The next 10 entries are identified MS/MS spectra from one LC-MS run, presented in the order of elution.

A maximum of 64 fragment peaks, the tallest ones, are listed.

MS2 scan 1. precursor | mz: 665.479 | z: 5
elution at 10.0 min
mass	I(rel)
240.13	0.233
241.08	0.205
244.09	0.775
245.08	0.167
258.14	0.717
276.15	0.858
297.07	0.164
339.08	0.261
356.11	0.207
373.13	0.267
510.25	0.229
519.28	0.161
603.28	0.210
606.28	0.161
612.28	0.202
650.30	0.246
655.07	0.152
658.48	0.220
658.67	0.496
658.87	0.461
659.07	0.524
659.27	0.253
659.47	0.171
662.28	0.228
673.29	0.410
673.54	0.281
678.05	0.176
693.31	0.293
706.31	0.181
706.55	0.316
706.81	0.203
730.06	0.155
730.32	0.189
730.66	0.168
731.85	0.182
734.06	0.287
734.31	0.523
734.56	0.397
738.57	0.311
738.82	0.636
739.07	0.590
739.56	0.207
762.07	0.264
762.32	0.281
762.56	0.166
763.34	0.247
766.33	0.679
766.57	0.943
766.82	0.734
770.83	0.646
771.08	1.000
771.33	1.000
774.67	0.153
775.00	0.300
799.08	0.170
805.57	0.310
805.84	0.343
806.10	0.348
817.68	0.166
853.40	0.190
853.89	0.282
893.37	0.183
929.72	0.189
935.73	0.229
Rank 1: NEEEDQKEDEEDQNEEKGEAGKEDKDEK, 90%
Monoisotopic mass: 3322.3717 Da | Share of listed intensity explained: 25% | Backbone bonds with an ion: 13 of 27 | Taxon: Homo sapiens | Measured neutral mass: 3322.359 Da
Fragment ions: 244.09 is b2 | 258.14 is y2-H2O | 276.15 is y2 | 356.11 is b3-NH3 | 373.13 is b3 | 510.25 is y9^2+ | 519.28 is y4 | 603.28 is y11^2+ | 650.30 is y17^3+ | 693.31 is y18^3+ | 731.85 is y13^2+ | 763.34 is y6 | 774.67 is y20^3+ | 775.00 is y20^3+ iso1 | 817.68 is y21^3+ | 853.40 is y15^2+ | 853.89 is y15^2+ iso1

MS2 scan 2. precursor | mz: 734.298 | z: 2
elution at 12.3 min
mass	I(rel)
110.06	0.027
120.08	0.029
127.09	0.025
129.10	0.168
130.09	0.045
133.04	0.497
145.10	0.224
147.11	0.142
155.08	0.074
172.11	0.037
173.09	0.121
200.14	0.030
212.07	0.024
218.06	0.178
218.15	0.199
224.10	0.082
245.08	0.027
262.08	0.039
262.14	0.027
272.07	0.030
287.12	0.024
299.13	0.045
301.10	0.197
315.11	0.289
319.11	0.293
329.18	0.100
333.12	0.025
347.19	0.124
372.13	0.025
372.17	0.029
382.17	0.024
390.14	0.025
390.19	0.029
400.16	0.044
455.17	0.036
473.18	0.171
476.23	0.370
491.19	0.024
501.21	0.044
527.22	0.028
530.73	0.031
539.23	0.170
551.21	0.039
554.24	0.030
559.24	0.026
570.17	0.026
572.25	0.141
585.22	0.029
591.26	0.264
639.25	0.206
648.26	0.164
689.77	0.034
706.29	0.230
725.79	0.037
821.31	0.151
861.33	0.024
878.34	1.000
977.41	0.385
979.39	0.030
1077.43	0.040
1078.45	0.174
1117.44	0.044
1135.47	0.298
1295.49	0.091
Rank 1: ATC[Carbamidomethyl]GTVGDDN[Deamidated]EEAK, 99%
Monoisotopic mass: 1466.5831 Da | Share of listed intensity explained: 85% | Backbone bonds with an ion: 12 of 13 | Taxon: Homo sapiens | Measured neutral mass: 1466.581 Da
Fragment ions: 129.10 is y1-H2O | 130.09 is y1-NH3 | 133.04 is imm(C(cam)) | 145.10 is a2 | 147.11 is y1 | 155.08 is b2-H2O | 173.09 is b2 | 200.14 is y2-H2O | 218.06 is int. C[Carbamidomethyl]G | 218.15 is y2 | 245.08 is int. N[Deamidated]E | 262.08 is int. TC[Carbamidomethyl] | 301.10 is int. TC[Carbamidomethyl]G-H2O | 315.11 is b3-H2O | 319.11 is int. TC[Carbamidomethyl]G | 329.18 is y3-H2O | 333.12 is b3 | 347.19 is y3 | 372.13 is b4-H2O | 390.14 is b4 | 473.18 is b5-H2O | 476.23 is y4 | 491.19 is b5 | 530.73 is y10-H2O^2+ | 559.24 is y11-H2O^2+ | 572.25 is b6-H2O | 591.26 is y5 | 639.25 is y12-H2O^2+ | 648.26 is y12^2+ | 689.77 is y13-H2O^2+ | 706.29 is y6 | 725.79 is precursor-NH3^2+ | 821.31 is y7 | 878.34 is y8 | 977.41 is y9 | 1078.45 is y10 | 1135.47 is y11

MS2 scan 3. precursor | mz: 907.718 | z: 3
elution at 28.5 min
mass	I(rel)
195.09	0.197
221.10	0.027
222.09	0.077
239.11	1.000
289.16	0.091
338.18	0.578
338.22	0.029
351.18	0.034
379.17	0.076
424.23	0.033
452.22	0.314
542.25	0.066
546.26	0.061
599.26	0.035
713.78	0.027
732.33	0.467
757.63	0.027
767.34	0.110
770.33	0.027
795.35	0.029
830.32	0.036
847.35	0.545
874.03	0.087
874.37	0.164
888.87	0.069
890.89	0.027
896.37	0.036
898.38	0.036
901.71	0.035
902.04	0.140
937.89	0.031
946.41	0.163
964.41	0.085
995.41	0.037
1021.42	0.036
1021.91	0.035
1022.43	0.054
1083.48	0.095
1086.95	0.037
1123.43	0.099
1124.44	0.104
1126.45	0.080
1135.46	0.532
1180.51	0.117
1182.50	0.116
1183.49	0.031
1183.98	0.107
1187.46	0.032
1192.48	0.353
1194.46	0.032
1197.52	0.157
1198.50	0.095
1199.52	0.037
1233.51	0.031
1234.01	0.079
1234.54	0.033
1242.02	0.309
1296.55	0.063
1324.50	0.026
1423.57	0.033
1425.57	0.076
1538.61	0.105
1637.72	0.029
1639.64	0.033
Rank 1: THVNPMDEEENEVNHVN[Deamidated]GEQENR, 99%
Monoisotopic mass: 2720.1369 Da | Share of listed intensity explained: 78% | Backbone bonds with an ion: 16 of 22 | Taxon: Homo sapiens | Measured neutral mass: 2720.132 Da
Fragment ions: 221.10 is b2-H2O | 239.11 is b2 | 289.16 is y2 | 338.18 is b3 | 351.18 is int. HVN | 424.23 is a4 | 452.22 is b4 | 542.25 is y9^2+ | 546.26 is y4 | 599.26 is y10^2+ | 732.33 is y6 | 770.33 is y13^2+ | 795.35 is b7 | 830.32 is y7-NH3 | 847.35 is y7 | 874.03 is y22^3+ | 874.37 is y22^3+ iso1 | 901.71 is precursor-H2O^3+ | 902.04 is precursor-NH3^3+ | 937.89 is b16^2+ | 946.41 is y8 | 995.41 is b17^2+ | 1021.42 is y17^2+ | 1083.48 is y9 | 1086.95 is y18^2+ | 1126.45 is y19-H2O^2+ | 1135.46 is y19^2+ | 1180.51 is y10-NH3 | 1183.49 is y20-H2O^2+ | 1183.98 is y20-NH3^2+ | 1192.48 is y20^2+ | 1197.52 is y10 | 1233.51 is y21-NH3^2+ | 1234.01 is y21-NH3^2+ iso1 | 1242.02 is y21^2+ | 1425.57 is b12

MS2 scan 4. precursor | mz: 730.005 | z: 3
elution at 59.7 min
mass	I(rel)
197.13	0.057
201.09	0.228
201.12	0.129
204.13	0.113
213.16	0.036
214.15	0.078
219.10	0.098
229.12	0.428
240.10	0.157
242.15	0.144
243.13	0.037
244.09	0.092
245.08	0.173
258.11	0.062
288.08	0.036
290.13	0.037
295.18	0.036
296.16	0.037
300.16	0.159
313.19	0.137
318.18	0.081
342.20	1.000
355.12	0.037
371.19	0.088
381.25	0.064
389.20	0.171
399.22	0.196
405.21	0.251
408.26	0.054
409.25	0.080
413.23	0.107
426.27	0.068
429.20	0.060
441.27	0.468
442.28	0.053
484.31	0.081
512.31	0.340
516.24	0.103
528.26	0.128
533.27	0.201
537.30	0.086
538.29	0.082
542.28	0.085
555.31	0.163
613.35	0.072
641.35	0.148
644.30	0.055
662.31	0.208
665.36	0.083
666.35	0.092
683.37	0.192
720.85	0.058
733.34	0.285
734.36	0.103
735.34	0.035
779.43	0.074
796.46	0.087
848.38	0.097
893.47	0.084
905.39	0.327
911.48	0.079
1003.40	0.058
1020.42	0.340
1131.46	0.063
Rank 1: QLALEQLDEQDGDAEQSNGK, 99%
Monoisotopic mass: 2186.9927 Da | Share of listed intensity explained: 58% | Backbone bonds with an ion: 16 of 19 | Taxon: Homo sapiens | Measured neutral mass: 2186.993 Da
Fragment ions: 201.09 is int. AE | 201.12 is int. LD-CO | 204.13 is y2 | 214.15 is a2 | 229.12 is int. LD | 240.10 is int. EQ-H2O | 242.15 is b2 | 243.13 is int. LE | 244.09 is int. QD | 245.08 is int. DE | 258.11 is int. EQ | 288.08 is int. DGD | 295.18 is b3-H2O | 296.16 is b3-NH3 | 313.19 is b3 | 318.18 is y3 | 371.19 is int. LEQ | 405.21 is y4 | 408.26 is b4-H2O | 409.25 is b4-NH3 | 426.27 is b4 | 516.24 is y5-NH3 | 533.27 is y5 | 537.30 is b5-H2O | 538.29 is b5-NH3 | 555.31 is b5 | 644.30 is y6-H2O | 662.31 is y6 | 665.36 is b6-H2O | 683.37 is b6 | 733.34 is y7 | 779.43 is b7-NH3 | 796.46 is b7 | 848.38 is y8 | 893.47 is b8-H2O | 905.39 is y9 | 911.48 is b8 | 1003.40 is y10-NH3 | 1020.42 is y10 | 1131.46 is y11-NH3

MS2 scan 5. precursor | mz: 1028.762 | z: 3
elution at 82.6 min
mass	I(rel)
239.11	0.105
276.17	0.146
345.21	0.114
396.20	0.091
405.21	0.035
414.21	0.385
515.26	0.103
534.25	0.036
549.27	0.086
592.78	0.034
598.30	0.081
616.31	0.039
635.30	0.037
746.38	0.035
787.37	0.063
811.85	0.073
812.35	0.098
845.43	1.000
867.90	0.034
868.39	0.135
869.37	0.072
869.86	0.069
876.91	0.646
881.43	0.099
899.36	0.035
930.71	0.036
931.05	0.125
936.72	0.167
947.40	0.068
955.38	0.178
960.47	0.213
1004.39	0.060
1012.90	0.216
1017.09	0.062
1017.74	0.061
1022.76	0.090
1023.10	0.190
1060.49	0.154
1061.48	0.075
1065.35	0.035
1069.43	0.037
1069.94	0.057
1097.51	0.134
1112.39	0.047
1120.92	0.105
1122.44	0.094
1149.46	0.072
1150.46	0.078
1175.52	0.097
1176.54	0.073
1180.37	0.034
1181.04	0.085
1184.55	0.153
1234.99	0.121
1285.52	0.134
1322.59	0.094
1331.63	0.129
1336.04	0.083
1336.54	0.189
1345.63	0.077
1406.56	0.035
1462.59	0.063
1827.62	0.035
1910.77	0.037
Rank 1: LYHTTGNC[Carbamidomethyl]IN[Deamidated]GDDC[Carbamidomethyl]MFSHDPLTEETR, 99%
Monoisotopic mass: 3083.2695 Da | Share of listed intensity explained: 67% | Backbone bonds with an ion: 19 of 25 | Taxon: Homo sapiens | Measured neutral mass: 3083.264 Da
Fragment ions: 239.11 is int. HT | 276.17 is y2 | 396.20 is b3-H2O | 405.21 is y3 | 414.21 is b3 | 515.26 is b4 | 534.25 is y4 | 549.27 is y9^2+ | 592.78 is y10^2+ | 598.30 is b5-H2O | 616.31 is b5 | 635.30 is y5 | 787.37 is b7 | 811.85 is y13^2+ | 845.43 is y7 | 869.37 is y14^2+ | 936.72 is y24^3+ | 947.40 is b8 | 955.38 is y16^2+ | 960.47 is y8 | 1004.39 is y17-NH3^2+ | 1012.90 is y17^2+ | 1022.76 is precursor-H2O^3+ | 1023.10 is precursor-NH3^3+ | 1060.49 is b9 | 1069.43 is y18^2+ | 1069.94 is y18^2+ iso1 | 1097.51 is y9 | 1149.46 is y19^2+ | 1175.52 is b10 | 1184.55 is y10 | 1234.99 is y21^2+ | 1285.52 is y22^2+ | 1331.63 is y11 | 1336.04 is y23^2+ | 1336.54 is y23^2+ iso1 | 1462.59 is b13

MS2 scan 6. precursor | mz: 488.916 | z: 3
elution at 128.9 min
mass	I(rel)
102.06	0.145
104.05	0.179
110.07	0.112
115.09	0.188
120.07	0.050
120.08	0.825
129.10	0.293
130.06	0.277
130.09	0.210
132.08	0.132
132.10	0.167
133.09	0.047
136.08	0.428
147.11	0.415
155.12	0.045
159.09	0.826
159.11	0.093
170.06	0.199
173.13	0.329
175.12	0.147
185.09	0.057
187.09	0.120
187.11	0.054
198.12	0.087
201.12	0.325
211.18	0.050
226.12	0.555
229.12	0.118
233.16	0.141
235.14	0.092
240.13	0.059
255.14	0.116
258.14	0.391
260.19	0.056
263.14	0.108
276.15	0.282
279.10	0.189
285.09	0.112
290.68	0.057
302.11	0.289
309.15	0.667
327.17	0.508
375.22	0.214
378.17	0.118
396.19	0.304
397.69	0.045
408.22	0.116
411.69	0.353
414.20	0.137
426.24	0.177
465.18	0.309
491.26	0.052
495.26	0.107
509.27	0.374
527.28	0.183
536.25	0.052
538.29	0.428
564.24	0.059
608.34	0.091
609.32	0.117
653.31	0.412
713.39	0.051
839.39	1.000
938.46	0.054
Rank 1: ISPQTVWDYVEK, 99%
Monoisotopic mass: 1463.7296 Da | Share of listed intensity explained: 73% | Backbone bonds with an ion: 9 of 11 | Taxon: Homo sapiens | Measured neutral mass: 1463.726 Da
Fragment ions: 102.06 is imm(E) | 129.10 is y1-H2O | 130.09 is y1-NH3 | 136.08 is imm(Y) | 147.11 is y1 | 159.09 is imm(W) | 173.13 is a2 | 185.09 is int. SP | 198.12 is int. PQ-CO | 201.12 is b2 | 226.12 is int. PQ | 229.12 is int. VE | 235.14 is int. YV-CO | 258.14 is y2-H2O | 263.14 is int. YV | 276.15 is y2 | 279.10 is int. DY | 302.11 is int. WD | 309.15 is int. PQT-H2O | 327.17 is int. PQT | 375.22 is y3 | 378.17 is int. DYV | 408.22 is b4-H2O | 411.69 is y6-NH3^2+ | 414.20 is int. SPQT | 426.24 is b4 | 465.18 is int. WDY | 509.27 is b5-H2O | 527.28 is b5 | 538.29 is y4 | 564.24 is int. VWDY | 608.34 is b6-H2O | 609.32 is b6-NH3 | 653.31 is y5 | 839.39 is y6 | 938.46 is y7

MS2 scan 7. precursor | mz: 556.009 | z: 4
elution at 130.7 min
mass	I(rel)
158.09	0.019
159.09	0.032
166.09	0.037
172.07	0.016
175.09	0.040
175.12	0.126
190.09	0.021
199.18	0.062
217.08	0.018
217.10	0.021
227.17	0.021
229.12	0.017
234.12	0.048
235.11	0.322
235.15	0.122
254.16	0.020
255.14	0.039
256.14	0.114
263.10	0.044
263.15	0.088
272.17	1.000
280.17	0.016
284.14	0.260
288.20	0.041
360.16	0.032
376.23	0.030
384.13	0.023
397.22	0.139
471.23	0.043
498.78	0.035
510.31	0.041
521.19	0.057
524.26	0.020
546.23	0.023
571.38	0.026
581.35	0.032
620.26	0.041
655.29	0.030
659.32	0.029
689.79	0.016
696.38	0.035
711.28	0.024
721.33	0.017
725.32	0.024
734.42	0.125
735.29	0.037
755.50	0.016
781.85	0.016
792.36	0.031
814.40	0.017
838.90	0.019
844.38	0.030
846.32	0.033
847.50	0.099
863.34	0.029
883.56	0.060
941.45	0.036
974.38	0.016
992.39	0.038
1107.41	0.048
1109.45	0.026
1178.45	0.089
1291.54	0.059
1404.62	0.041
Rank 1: DFPWILADEQDVHMHDPR, 99%
Monoisotopic mass: 2220.0058 Da | Share of listed intensity explained: 62% | Backbone bonds with an ion: 11 of 17 | Taxon: Homo sapiens | Measured neutral mass: 2220.007 Da
Fragment ions: 158.09 is y1-NH3 | 159.09 is imm(W) | 175.12 is y1 | 199.18 is int. IL-CO | 227.17 is int. IL | 235.11 is a2 | 254.16 is y2-H2O | 255.14 is y2-NH3 | 256.14 is int. PW-CO | 263.10 is b2 | 272.17 is y2 | 284.14 is int. PW | 360.16 is b3 | 384.13 is int. MHD | 397.22 is int. PWI | 510.31 is int. PWIL | 521.19 is int. HMHD | 524.26 is y4 | 546.23 is b4 | 581.35 is int. PWILA | 655.29 is y5 | 659.32 is b5 | 689.79 is y11^2+ | 725.32 is y12^2+ | 781.85 is y13^2+ | 792.36 is y6

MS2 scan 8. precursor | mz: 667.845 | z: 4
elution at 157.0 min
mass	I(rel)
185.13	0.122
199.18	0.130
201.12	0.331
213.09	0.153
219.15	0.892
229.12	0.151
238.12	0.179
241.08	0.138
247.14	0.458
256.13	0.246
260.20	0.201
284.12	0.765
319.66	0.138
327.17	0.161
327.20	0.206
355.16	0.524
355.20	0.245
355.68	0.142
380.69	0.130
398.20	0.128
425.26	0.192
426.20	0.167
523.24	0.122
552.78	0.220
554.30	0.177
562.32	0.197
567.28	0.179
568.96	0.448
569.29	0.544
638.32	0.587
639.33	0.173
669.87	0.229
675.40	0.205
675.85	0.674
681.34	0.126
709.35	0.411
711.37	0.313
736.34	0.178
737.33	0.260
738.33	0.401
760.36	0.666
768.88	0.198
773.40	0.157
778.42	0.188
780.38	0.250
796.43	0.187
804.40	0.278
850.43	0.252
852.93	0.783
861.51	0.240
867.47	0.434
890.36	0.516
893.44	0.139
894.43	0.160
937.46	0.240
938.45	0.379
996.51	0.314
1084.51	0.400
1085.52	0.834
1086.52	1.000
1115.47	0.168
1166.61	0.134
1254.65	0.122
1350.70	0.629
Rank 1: ALPSAVPDAAAPADAPSGLEAELEHLR, 90%
Monoisotopic mass: 2667.3504 Da | Share of listed intensity explained: 37% | Backbone bonds with an ion: 12 of 26 | Taxon: Homo sapiens | Measured neutral mass: 2667.351 Da
Fragment ions: 185.13 is b2 | 238.12 is int. PSA-H2O | 256.13 is int. PSA | 284.12 is int. PDA | 355.20 is int. PSAV | 425.26 is y3 | 426.20 is int. PDAAA | 554.30 is y4 | 567.28 is int. PSAVPD | 568.96 is y16^3+ | 569.29 is y16^3+ iso1 | 675.85 is y12^2+ | 711.37 is y13^2+ | 768.88 is y14^2+ | 778.42 is y6-H2O | 796.43 is y6 | 804.40 is y15^2+ | 852.93 is y16^2+ | 867.47 is y7 | 996.51 is y8 | 1166.61 is y10 | 1350.70 is y12

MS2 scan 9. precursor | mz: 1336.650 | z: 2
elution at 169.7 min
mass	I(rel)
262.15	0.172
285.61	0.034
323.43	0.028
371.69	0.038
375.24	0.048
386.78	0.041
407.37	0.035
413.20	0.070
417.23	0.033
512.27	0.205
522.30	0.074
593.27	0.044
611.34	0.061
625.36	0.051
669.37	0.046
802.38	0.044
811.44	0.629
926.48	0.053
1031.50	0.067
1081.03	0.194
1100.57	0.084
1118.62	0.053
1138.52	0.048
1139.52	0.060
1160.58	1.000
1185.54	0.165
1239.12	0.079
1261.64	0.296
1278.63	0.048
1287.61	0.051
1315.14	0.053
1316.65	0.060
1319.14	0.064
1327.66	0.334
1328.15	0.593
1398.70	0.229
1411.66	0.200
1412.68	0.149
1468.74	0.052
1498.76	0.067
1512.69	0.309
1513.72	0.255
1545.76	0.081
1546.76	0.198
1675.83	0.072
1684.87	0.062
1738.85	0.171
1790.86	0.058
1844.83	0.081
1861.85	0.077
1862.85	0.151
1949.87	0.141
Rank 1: VPSIDVLC[Carbamidomethyl]NEFHTPHDAAFFLSR, 99%
Monoisotopic mass: 2671.2853 Da | Share of listed intensity explained: 69% | Backbone bonds with an ion: 13 of 22 | Taxon: Homo sapiens | Measured neutral mass: 2671.285 Da
Fragment ions: 262.15 is y2 | 375.24 is y3 | 413.20 is int. PSID | 512.27 is b5 | 522.30 is y4 | 611.34 is b6 | 625.36 is int. PSIDVL | 669.37 is y5 | 811.44 is y7 | 926.48 is y8 | 1031.50 is y17^2+ | 1081.03 is y18^2+ | 1138.52 is y19^2+ | 1160.58 is y10 | 1261.64 is y11 | 1327.66 is precursor-H2O^2+ | 1328.15 is precursor-NH3^2+ | 1398.70 is y12 | 1411.66 is b12 | 1512.69 is b13 | 1545.76 is y13 | 1844.83 is b16-NH3 | 1861.85 is b16 | 1862.85 is b16 iso1

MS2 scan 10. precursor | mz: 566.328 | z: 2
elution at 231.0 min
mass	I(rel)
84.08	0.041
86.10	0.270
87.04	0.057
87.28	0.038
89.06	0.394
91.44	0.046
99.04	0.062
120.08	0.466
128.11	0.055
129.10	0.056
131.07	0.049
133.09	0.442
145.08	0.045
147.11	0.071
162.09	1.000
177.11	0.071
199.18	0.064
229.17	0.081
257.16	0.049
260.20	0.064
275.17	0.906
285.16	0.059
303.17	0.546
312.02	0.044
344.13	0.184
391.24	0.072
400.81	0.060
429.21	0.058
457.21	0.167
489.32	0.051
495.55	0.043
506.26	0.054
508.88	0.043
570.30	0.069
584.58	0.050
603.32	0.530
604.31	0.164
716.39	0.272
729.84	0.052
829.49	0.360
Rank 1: [Acetyl]-FLILPDMLK, 99%
Monoisotopic mass: 1130.6410 Da | Share of listed intensity explained: 67% | Backbone bonds with an ion: 6 of 8 | Taxon: Homo sapiens | Measured neutral mass: 1130.641 Da
Fragment ions: 84.08 is imm(K-NH3) | 86.10 is imm(L/I) | 120.08 is imm(F) | 129.10 is y1-H2O | 147.11 is y1 | 162.09 is a1 | 260.20 is y2 | 275.17 is a2 | 285.16 is b2-H2O | 303.17 is b2 | 344.13 is int. PDM | 391.24 is y3 | 457.21 is int. LPDM | 506.26 is y4 | 603.32 is y5 | 829.49 is y7

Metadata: The sample under study is from Homo sapiens. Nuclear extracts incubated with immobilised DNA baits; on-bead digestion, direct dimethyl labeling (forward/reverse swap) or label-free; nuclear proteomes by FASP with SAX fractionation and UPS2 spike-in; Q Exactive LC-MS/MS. Sample conditions: strain: K562; treatment: none (nuclear proteome); extract: nuclear extract, FASP digest; method: label-free, SAX fractionation; fraction: SAX pH 3. The protease used was trypsin. These are HCD spectra.